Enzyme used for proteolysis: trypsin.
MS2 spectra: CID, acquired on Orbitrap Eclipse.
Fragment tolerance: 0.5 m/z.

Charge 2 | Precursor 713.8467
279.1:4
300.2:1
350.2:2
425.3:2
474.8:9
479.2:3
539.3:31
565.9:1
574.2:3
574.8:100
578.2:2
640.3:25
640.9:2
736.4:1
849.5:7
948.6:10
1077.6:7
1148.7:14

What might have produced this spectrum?
[TMTpro]-EGMNIVEAME
Estimated probability: 99%

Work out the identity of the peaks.
279.1 y2, 350.2 y3, 479.2 y4, 578.2 y5, 736.4 b4, 849.5 b5, 948.6 b6, 1077.6 b7, 1148.7 b8

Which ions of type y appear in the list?
y2, y3, y4 and y5.

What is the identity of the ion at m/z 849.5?
What appears at m/z 849.5 is b5, namely the first 5 residues (EGMNI), charge 1+.

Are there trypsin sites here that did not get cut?
Zero.

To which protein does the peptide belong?
Peptidyl-prolyl cis-trans isomerase A (PPIA, P62937), residues 134 to 143.